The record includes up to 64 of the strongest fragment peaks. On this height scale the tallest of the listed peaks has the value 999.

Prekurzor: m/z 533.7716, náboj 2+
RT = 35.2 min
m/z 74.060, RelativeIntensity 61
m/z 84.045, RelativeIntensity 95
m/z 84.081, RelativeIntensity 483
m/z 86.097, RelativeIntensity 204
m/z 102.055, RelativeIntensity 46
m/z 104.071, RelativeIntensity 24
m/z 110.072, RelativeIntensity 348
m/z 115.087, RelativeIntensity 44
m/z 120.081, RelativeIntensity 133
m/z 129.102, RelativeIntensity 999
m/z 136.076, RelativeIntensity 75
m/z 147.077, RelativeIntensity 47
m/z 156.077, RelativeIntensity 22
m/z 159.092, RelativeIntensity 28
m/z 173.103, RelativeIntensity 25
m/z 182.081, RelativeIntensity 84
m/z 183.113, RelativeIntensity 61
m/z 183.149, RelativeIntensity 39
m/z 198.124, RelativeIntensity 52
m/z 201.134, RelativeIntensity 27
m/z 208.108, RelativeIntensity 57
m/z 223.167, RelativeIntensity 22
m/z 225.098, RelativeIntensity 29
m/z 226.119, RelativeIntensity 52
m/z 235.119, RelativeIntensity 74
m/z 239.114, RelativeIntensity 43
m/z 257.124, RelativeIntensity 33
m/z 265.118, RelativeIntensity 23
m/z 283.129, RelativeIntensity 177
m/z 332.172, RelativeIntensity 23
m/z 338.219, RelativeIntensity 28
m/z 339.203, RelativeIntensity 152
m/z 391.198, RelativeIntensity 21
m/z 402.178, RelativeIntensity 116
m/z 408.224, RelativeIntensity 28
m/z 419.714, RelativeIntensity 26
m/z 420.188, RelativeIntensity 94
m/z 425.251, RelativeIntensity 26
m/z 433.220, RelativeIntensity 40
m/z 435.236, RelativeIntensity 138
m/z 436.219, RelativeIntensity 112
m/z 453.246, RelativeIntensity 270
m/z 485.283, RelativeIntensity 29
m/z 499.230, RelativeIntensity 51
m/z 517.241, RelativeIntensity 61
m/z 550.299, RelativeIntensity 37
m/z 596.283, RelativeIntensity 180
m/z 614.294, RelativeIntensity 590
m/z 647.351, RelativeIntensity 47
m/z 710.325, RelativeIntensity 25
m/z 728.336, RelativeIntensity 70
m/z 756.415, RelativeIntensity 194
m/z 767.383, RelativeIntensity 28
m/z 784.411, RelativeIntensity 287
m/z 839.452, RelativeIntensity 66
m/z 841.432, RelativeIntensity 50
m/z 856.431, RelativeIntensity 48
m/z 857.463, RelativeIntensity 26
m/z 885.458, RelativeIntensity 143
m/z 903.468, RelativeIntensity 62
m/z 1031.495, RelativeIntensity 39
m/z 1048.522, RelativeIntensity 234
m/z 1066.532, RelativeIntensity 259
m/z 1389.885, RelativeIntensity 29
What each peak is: y1 +Y at 182.08, y2 +T at 283.13, y3 +H at 420.19, y4 +P at 517.24, y5 +P at 614.29, y6 +N at 728.34, y7 +K at 856.43, b3 +(pyro)-QVK at 339.20, b4 +N at 453.25, b5 +P at 550.30, b6 +P at 647.35, b7 +H at 784.41, b8 +T at 885.46, y2-18 at 265.12, y3-18 at 402.18, y4-18 at 499.23, y5-18 at 596.28, y6-18 at 710.33, y7-18^2 at 419.71, b4-18 at 435.24, b4-17 at 436.22, b7-17 at 767.38, a1 at 84.05, a2 at 183.11, a4 at 425.25, a7 at 756.42, a8 at 857.46, precursor at 1066.53, int PH at 235.12, int HT at 239.11, int PPH at 332.17, int PPHT at 433.22, imm T at 74.06, imm K-17 at 84.08, imm H at 110.07, imm Y at 136.08
Top candidate: (pyro)-QVKNPPHTY, 0.99
Modifications: cyclisation to pyroglutamate on the N-terminus | Calculated monoisotopic mass: 1065.5243 Da | Error: +4.0 ppm | Backbone bonds with an ion: 7 of 8 | Neutral mass: 1065.529 Da | Order not shown by the fragments: Q1-V2

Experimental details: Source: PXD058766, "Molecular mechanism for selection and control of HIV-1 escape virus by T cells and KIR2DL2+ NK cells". The study's record names Homo sapiens and Human immunodeficiency virus 1. No enzymatic digestion preceded the measurement of these peptides. The instrument used was Q Exactive HF.